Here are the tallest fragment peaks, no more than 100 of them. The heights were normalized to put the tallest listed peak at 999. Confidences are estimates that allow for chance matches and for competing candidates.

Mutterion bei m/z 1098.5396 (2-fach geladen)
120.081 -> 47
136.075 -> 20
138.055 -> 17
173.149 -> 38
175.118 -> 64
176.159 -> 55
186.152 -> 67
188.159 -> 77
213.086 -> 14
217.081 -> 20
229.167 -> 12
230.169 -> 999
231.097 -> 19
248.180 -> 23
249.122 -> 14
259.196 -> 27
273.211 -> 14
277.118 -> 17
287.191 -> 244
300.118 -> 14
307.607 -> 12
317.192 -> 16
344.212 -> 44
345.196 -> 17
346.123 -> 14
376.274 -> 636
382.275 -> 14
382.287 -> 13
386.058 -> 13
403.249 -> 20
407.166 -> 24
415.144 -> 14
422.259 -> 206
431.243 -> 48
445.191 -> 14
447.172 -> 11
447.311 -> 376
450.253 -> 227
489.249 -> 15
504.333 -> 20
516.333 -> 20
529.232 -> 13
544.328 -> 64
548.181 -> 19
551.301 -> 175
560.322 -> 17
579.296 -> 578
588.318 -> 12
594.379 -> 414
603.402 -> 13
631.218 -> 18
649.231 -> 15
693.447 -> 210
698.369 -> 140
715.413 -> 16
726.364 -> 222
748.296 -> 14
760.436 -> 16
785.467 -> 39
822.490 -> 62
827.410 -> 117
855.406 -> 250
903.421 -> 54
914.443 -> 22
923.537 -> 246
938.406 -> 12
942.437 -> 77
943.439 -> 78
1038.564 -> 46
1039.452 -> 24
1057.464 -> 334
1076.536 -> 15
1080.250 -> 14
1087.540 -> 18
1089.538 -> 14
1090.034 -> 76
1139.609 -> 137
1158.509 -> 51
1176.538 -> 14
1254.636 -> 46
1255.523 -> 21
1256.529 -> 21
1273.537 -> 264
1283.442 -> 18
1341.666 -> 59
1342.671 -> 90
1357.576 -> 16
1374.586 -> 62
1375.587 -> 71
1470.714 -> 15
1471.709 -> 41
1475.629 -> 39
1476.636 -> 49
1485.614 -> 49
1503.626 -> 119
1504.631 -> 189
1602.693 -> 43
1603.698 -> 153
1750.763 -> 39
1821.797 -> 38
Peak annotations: 376.274 y1 +K[TMT6plex], 447.311 y2 +A, 594.379 y3 +F, 693.447 y4 +V, 822.490 y5 +E, 923.537 y6 +T, 1038.564 y7 +D, 1139.609 y8 +T, 1254.636 y9 +D, 1341.666 y10 +S, 1470.714 y11 +E, 287.191 b1 +[TMT6plex]-G, 450.253 b2 +Y, 579.296 b3 +E, 726.364 b4 +F, 855.406 b5 +E, 942.437 b6 +S, 1057.464 b7 +D, 1158.509 b8 +T, 1273.537 b9 +D, 1374.586 b10 +T, 1503.626 b11 +E, 1602.693 b12 +V, 1039.452 b7-H2O, 1255.523 b9-H2O, 1485.614 b11-H2O, 259.196 a1, 422.259 a2, 551.301 a3, 698.369 a4, 827.410 a5, 914.443 a6, 1475.629 a11, 1089.538 parent-H2O²⁺, 1090.034 parent-NH3²⁺, 213.086 TE-H2O internal, 217.081 ES internal, 231.097 TE internal, 249.122 EF-CO internal, 277.118 EF internal, 346.123 DTE internal, 445.191 DTEV internal, 447.172 TDTE internal, 120.081 imm. F, 136.075 imm. Y, 230.169 tag ion, 943.439 b6+i, 1256.529 b9-H2O+i, 1342.671 y10+i, 1375.587 b10+i, 1476.636 a11+i, 1504.631 b11+i
Rank 1: [TMT6plex]-GYEFESDTDTEVFAK[TMT6plex]
How sure: firm
Close rivals: none found
Modifications: a TMT 6/10/11-plex tag on the N-terminus and a TMT 6/10/11-plex tag on K15 | Elemental formula: C93[13C]8H148N18[15N]2O34 | Theoretical neutral mass: 2195.0676 Da | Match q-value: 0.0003 | Neutral mass: 2195.065 Da

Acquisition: The sample analysed here came from Drosophila melanogaster. Sample conditions: run type: fraction series; strain: w1118; material: thorax (skeletal muscle), male; mixed conditions: age 1 week and 8 weeks; fraction: 3. Peptides were produced with trypsin as the protease. How were the spectra acquired? On Orbitrap Fusion, using HCD.